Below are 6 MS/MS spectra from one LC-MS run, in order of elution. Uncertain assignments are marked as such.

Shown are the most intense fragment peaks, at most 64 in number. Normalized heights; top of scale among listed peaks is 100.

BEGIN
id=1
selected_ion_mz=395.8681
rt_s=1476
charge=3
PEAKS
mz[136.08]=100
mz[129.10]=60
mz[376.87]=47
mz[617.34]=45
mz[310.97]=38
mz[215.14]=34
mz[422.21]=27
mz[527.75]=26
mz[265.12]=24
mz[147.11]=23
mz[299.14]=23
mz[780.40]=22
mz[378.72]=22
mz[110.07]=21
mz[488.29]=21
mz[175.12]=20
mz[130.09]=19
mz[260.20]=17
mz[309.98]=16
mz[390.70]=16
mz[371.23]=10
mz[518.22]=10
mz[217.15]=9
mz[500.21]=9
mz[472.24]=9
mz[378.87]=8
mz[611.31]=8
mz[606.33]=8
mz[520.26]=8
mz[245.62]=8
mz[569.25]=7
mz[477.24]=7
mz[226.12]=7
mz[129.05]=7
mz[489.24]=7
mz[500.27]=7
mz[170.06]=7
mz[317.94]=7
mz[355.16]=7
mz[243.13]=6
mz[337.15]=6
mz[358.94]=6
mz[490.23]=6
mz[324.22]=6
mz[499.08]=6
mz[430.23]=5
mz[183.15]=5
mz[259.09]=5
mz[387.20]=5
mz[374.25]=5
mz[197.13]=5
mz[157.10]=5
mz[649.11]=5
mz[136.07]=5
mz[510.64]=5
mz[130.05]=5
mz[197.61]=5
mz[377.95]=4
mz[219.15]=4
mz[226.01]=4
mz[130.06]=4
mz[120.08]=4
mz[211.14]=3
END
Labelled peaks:
ion	m/z
y1 +K	147.11
y3 +AR	374.25
y4 +N	488.29
y5 +E	617.34
y6 +Y	780.40
y6^2+	390.70
y7^2+ +Y	472.24
b2 +LE	243.13
b4 +YY	569.25
b8^2+	520.26
y1-18	129.10
y1-17	130.09
y8-18^2+	527.75
a2	215.14
imm. Y	136.08
Best hit: LEYYENARK
Estimated confidence: 0.99
Matched intensity: 45%
Order not shown by the fragments: L1-E2, A7-R8

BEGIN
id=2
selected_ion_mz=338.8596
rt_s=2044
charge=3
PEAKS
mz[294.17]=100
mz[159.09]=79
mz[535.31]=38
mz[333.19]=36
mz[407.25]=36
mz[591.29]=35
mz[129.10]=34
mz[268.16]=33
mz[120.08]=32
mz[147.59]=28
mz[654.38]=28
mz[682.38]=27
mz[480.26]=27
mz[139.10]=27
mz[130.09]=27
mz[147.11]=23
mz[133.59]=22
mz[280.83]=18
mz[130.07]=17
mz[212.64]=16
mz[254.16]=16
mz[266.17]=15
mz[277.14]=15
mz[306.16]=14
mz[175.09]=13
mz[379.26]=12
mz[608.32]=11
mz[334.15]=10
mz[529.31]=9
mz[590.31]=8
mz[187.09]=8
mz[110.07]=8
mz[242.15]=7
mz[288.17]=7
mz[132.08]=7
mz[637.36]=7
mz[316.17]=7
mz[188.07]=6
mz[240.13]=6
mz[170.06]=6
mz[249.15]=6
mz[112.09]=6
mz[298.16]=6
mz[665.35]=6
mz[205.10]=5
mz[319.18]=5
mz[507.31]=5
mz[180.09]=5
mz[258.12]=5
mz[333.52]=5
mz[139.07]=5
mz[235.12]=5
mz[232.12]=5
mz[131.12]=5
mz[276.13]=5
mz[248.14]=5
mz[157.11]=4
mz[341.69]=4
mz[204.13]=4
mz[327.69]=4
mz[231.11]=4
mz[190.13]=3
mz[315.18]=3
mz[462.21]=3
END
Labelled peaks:
ion	m/z
y1 +K	147.11
y2 +W	333.19
y3 +F	480.26
y4 +Q	608.32
b2 +RH	294.17
b2^2+	147.59
b3 +L	407.25
b3^2+	204.13
b4 +Q	535.31
b4^2+	268.16
b5 +F	682.38
b5^2+	341.69
y1-18	129.10
y1-17	130.09
y2-18	315.18
y2-17	316.17
y3-17^2+	232.12
y4-18	590.31
y4-17	591.29
b2-17	277.14
b2-17^2+	139.07
b5-17	665.35
a2	266.17
a3	379.26
a4	507.31
a5	654.38
internal LQ	242.15
internal QF-28	248.14
internal QF	276.13
internal FW-28	306.16
internal FW	334.15
internal QFW	462.21
imm. H	110.07
imm. R-17	112.09
imm. F	120.08
imm. W	159.09
Best hit: RHLQFWK
Estimated confidence: 0.98
Matched intensity: 75%
Order not shown by the fragments: R1-H2

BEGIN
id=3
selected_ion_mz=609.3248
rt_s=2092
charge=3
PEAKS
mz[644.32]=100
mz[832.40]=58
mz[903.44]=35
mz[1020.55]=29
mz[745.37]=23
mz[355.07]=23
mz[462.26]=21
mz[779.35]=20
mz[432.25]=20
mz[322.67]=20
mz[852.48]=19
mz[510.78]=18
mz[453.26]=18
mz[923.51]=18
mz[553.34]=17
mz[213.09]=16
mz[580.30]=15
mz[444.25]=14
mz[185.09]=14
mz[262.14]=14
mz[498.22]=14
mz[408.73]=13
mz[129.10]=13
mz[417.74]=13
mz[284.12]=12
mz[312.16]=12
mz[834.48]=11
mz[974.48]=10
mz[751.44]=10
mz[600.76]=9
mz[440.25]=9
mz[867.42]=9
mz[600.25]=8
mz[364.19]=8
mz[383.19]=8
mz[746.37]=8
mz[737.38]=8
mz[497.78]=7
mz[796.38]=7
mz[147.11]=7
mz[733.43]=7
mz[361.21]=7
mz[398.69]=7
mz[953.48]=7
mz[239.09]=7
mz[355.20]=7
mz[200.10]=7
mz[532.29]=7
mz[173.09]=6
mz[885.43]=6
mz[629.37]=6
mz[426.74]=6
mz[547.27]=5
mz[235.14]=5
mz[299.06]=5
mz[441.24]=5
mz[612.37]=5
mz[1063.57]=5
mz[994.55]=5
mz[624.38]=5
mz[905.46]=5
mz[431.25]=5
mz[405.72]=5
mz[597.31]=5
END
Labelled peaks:
ion	m/z
y1 +K	147.11
y2 +D	262.14
y3 +V	361.21
y4 +A	432.25
y5 +D	547.27
y6 +P	644.32
y6^2+	322.67
y7 +T	745.37
y8 +S	832.40
y9 +A	903.44
y10 +A	974.48
b2 +DP	213.09
b3 +V	312.16
b4 +K	440.25
b5 +L	553.34
b7 +PT	751.44
b8 +T	852.48
b8^2+	426.74
b9 +A	923.51
b9^2+	462.26
b10 +A	994.55
b10^2+	497.78
y1-18	129.10
y7-18^2+	364.19
y9-18	885.43
b8-18	834.48
b8-18^2+	417.74
b9-18^2+	453.26
b11-18	1063.57
b11-18^2+	532.29
a2	185.09
internal TA	173.09
internal PDA	284.12
internal PDAV	383.19
internal PDAVD	498.22
Best hit: DPVKLPTTAASTPDAVDK
Estimated confidence: 0.99
Matched intensity: 68%
Order not shown by the fragments: D1-P2, P6-T7

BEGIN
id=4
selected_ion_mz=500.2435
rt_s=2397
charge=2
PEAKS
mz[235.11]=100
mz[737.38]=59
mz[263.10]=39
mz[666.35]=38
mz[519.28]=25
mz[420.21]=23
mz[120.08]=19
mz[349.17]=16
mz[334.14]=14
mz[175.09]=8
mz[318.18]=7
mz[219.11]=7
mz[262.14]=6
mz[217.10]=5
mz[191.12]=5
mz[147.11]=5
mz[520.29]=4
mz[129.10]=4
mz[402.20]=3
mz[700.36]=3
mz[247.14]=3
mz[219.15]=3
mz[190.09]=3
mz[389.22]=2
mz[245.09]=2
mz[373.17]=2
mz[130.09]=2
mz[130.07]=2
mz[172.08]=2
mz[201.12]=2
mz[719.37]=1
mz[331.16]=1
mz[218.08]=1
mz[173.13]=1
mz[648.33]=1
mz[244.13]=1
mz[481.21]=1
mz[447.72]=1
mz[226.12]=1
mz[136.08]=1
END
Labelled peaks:
ion	m/z
y1 +K	147.11
y2 +D	262.14
y3 +S	349.17
y4 +A	420.21
y5 +V	519.28
y6 +F	666.35
y7 +A	737.38
b2 +DF	263.10
b3 +A	334.14
b4 +F	481.21
y1-18	129.10
y1-17	130.09
y2-18	244.13
y3-18	331.16
y4-18	402.20
y6-18	648.33
y7-18	719.37
b2-18	245.09
a2	235.11
internal FA-28	191.12
internal FA	219.11
internal FV-28	219.15
internal FV	247.14
internal AFV	318.18
internal VASD	373.17
internal AFVA	389.22
imm. F	120.08
Best hit: DFAFVASDK
Estimated confidence: 0.99
Matched intensity: 92%
Order not shown by the fragments: D1-F2

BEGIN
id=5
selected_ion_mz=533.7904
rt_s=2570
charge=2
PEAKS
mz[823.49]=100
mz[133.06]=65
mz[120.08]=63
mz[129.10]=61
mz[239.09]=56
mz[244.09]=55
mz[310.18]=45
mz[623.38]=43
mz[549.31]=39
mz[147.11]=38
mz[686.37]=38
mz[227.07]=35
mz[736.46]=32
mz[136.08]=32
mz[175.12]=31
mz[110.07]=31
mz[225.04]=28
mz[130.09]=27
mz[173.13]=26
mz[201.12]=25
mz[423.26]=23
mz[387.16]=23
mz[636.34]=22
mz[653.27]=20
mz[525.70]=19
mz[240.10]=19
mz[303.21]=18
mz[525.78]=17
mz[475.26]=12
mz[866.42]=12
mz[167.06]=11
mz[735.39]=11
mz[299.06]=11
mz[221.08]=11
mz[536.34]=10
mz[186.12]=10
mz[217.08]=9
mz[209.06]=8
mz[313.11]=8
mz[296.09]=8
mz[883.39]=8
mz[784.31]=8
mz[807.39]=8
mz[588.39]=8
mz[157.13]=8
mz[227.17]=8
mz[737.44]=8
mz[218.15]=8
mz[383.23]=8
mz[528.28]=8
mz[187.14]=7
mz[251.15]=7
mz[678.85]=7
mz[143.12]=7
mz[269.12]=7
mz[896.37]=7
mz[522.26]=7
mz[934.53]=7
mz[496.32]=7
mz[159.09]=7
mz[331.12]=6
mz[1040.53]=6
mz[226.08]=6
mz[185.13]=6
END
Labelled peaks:
ion	m/z
y1 +K	147.11
y2 +Y	310.18
y3 +L	423.26
y4 +L	536.34
y5 +S	623.38
y6 +L	736.46
y7 +S	823.49
b2 +N[+0.9840]Q	244.09
b3 +S	331.12
y1-18	129.10
y1-17	130.09
y8-17	934.53
b2-18	226.08
b2-17	227.07
b3-18	313.11
imm. Y	136.08
Best hit: N[+0.9840]QSLSLLYK
Estimated confidence: 0.60
Next best: NQ[+0.9840]SLSLLYK (prob. 0.30)
Same sequence; the site is what is uncertain.

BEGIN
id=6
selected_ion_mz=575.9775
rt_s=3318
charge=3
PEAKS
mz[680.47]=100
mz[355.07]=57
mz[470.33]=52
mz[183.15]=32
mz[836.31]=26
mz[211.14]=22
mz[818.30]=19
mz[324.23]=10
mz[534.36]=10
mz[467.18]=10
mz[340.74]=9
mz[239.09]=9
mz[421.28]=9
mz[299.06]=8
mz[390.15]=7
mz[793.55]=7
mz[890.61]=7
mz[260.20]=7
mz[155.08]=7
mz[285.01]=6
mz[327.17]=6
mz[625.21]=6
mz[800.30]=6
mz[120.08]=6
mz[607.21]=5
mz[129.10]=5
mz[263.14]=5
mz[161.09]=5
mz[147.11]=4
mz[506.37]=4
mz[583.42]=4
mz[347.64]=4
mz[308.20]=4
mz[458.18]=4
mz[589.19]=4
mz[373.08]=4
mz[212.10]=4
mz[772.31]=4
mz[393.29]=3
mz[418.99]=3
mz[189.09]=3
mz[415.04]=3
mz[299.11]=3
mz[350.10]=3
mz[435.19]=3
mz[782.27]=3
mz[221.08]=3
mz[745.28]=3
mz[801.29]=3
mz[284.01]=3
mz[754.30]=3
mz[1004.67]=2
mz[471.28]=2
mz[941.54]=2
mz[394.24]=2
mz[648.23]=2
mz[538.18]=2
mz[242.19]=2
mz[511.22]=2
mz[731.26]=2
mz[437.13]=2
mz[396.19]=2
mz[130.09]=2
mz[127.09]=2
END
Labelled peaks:
ion	m/z
y1 +K	147.11
y2 +L	260.20
y4 +PL	470.33
y5 +L	583.42
y6 +P	680.47
y6^2+	340.74
y7 +L	793.55
y8 +P	890.61
b2 +TS	189.09
b5 +SM[+15.9949]D	538.18
b6 +S	625.21
b9 +PGG	836.31
y1-18	129.10
y1-17	130.09
y2-18	242.19
b6-18	607.21
b9-64	772.31
b9-18	818.30
a2	161.09
internal PG-28	127.09
internal PG	155.08
internal PL-28	183.15
internal PL	211.14
internal PGG	212.10
internal PLP	308.20
internal LPL	324.23
internal SM[+15.9949]D	350.10
internal PLPL	421.28
internal SSM[+15.9949]D	437.13
internal PLPLL	534.36
Best hit: TSSM[+15.9949]DSPGGPLPLPLLK
Estimated confidence: 0.99
Matched intensity: 66%
Order not shown by the fragments: T1-S2, S3-D5, P7-G9, P14-L15

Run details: The origin of the sample is Homo sapiens. Protease for the digest: trypsin. Fragmentation | HCD.